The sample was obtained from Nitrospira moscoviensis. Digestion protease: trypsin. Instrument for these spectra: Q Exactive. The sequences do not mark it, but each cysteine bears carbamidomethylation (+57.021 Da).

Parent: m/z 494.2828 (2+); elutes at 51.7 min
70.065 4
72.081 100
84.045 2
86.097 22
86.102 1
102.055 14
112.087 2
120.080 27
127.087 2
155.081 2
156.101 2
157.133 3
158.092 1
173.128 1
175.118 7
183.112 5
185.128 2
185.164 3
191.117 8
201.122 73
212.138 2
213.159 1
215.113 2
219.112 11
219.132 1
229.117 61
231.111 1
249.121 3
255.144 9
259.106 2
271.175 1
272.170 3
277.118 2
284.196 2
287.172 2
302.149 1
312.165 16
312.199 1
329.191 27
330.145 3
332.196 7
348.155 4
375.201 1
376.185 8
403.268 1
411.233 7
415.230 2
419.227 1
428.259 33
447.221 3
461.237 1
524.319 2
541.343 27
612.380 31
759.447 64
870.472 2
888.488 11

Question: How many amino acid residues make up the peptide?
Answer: It contains 9 residues.

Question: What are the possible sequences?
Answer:
- VEFAIVGPR, confident

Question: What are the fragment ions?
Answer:
| m/z | ion |
|---|---|
| 70.065 | imm(P) |
| 72.081 | imm(V) |
| 84.045 | imm(E-H2O) |
| 86.097 | imm(L/I) |
| 102.055 | imm(E) |
| 112.087 | imm(R-NH3) |
| 120.080 | imm(F) |
| 127.087 | internal-GP-CO |
| 155.081 | internal-GP |
| 157.133 | internal-AI-CO |
| 158.092 | y1-NH3 |
| 175.118 | y1 |
| 185.128 | internal-AI |
| 185.164 | internal-IV-CO |
| 191.117 | internal-FA-CO |
| 201.122 | a2 |
| 213.159 | internal-IV |
| 219.112 | internal-FA |
| 229.117 | b2 |
| 249.121 | internal-EF-CO |
| 255.144 | y2-NH3 |
| 259.106 | internal-EF-H2O |
| 271.175 | y5++ |
| 272.170 | y2 |
| 277.118 | internal-EF |
| 284.196 | internal-AIV |
| 312.165 | y3-NH3 |
| 329.191 | y3 |
| 330.145 | internal-EFA-H2O |
| 332.196 | internal-FAI |
| 348.155 | internal-EFA |
| 376.185 | b3 |
| 411.233 | y4-NH3 |
| 419.227 | a4 |
| 428.259 | y4 |
| 447.221 | b4 |
| 461.237 | internal-EFAI |
| 524.319 | y5-NH3 |
| 541.343 | y5 |
| 612.380 | y6 |
| 759.447 | y7 |
| 870.472 | y8-H2O |
| 888.488 | y8 |

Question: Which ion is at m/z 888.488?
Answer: m/z 888.488, ion y8, the last 8 residues (EFAIVGPR), charge 1+.

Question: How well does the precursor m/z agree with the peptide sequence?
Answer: The computed m/z is 494.2847; the error is therefore -3.9 ppm.

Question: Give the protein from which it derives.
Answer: PorV/PorQ family protein (NITMOv2_2288, A0A0K2GCV8), residues 24 to 32.

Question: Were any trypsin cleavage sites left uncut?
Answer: No missed sites.